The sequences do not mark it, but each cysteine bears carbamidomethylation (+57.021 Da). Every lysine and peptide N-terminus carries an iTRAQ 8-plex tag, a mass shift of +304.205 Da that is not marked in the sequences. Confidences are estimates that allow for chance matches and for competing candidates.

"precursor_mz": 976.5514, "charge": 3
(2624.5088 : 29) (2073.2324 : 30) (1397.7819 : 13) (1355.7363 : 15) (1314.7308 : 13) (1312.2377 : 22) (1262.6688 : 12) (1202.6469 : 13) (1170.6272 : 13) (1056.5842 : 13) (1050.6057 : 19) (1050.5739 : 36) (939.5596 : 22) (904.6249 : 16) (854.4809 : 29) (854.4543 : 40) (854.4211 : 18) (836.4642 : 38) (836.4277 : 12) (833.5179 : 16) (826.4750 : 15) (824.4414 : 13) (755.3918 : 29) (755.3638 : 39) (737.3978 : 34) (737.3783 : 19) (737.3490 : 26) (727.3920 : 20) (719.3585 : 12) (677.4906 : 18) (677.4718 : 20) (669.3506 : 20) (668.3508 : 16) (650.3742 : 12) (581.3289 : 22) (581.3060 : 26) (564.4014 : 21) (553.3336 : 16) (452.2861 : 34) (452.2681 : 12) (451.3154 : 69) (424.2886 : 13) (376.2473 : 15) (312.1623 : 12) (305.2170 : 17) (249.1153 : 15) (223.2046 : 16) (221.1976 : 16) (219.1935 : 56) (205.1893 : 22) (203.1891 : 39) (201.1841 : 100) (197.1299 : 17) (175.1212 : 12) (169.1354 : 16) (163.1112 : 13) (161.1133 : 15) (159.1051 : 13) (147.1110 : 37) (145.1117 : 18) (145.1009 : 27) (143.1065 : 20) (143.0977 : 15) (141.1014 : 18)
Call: FESSVPVPDVKDDQVLIK (99%)
Mods: only the fixed ones
Formula: C112[13C]21H219N30[15N]3O39
Calculated monoisotopic mass: 2926.6784 Da
Precursor mass error: -15.7 ppm
Share of listed intensity explained: 31%
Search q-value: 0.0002
Protein: Enoyl reductase (ER) domain-containing protein (Ahy_A06g029967, A0A445CUR8)
Location: 26-43
Order not fixed by the main ion series: P6-V7, P8-D9, V10-D13, Q14-V15
Peak annotations: whole tag at 305.2170; a1 at 424.2886; y1 at 451.3154; b1 at 452.2861; a2 at 553.3336; y2 at 564.4014; b2 at 581.3289; b3 at 668.3508; y3 at 677.4906; a4 at 727.3920; b4-H2O at 737.3783; b4 at 755.3918; y9++ at 833.5179; b5-H2O at 836.4277; b5 at 854.4543; y5 at 904.6249; y11++ at 939.5596; b7 at 1050.5739; b9 at 1262.6688

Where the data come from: The sample comes from Arachis hypogaea. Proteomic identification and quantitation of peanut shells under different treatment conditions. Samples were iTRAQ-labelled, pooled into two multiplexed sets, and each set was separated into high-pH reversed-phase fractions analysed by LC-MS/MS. Sample conditions: run type: fraction series; material: shell; extract: high-pH reversed-phase peptide fraction; itraq channels: mixed treatment conditions. The enzyme used for digestion was trypsin. Which instrument? TripleTOF 5600.